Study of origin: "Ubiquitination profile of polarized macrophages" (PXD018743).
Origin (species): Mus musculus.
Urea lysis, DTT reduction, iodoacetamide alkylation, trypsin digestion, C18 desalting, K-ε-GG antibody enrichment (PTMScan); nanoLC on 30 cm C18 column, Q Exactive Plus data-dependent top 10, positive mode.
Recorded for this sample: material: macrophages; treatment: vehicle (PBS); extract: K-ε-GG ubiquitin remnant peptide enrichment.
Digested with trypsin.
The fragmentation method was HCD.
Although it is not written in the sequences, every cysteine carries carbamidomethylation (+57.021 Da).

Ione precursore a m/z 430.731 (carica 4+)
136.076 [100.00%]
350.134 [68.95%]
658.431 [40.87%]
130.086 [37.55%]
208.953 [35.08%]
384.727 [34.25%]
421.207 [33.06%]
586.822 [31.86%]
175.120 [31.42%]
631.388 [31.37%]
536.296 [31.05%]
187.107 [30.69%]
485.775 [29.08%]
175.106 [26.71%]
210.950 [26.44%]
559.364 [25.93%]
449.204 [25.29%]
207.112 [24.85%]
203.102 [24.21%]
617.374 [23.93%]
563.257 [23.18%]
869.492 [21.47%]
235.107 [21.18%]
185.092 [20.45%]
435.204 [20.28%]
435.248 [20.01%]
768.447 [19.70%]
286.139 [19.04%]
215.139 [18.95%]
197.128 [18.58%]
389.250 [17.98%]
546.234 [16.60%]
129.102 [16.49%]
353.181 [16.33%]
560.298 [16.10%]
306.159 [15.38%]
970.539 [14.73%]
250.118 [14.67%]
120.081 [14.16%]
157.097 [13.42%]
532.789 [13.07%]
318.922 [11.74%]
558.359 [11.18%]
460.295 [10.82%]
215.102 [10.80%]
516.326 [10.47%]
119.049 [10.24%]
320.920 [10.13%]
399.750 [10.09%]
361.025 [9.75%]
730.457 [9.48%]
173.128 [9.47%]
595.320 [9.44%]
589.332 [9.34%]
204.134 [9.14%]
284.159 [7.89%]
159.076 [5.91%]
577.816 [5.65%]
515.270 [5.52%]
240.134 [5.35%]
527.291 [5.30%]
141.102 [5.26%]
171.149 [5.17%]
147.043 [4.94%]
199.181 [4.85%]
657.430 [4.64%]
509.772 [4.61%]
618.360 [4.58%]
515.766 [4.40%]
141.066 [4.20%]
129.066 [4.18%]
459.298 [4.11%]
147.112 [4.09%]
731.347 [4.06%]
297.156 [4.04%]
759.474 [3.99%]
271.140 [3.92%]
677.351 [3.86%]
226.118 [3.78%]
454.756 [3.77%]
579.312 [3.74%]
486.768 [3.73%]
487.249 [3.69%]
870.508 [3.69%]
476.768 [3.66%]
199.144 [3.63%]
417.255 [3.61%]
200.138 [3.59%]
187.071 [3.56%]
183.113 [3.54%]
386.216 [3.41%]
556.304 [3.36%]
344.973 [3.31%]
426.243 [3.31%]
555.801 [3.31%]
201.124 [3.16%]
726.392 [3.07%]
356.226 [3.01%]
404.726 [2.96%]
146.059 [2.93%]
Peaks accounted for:
  175.12 y(1) +R
  389.25 y(3) +TL
  631.39 y(4) +K(+114.04)
  768.45 y(5) +H
  384.73 y(5)(2+)
  869.49 y(6) +T
  435.25 y(6)(2+)
  970.54 y(7) +T
  485.78 y(7)(2+)
  536.30 y(8)(2+) +T
  586.82 y(9)(2+) +T
  235.11 b(2) +YA
  350.13 b(3) +D
  449.20 b(4) +V
  426.24 y(6)-18(2+)
  476.77 y(7)-18(2+)
  527.29 y(8)-18(2+)
  577.82 y(9)-18(2+)
  207.11 a(2)
  421.21 a(4)
  286.14 int ADV
  136.08 immonium Y
Possible identities:
* YADVVTTTTHK(+114.04)TLR (0.99)
Modifications: a diglycine remnant of ubiquitin on K11; Formula: C74H122N22O25; Calculated mass: 1718.8951 Da; Share of listed intensity explained: 42%; Cleavages seen: 11 of 13; Protein: Serine hydroxymethyltransferase, mitochondrial (Shmt2, Q9CZN7); Position in protein: 270-283; Organism: Mus musculus; Neutral mass: 1718.895 Da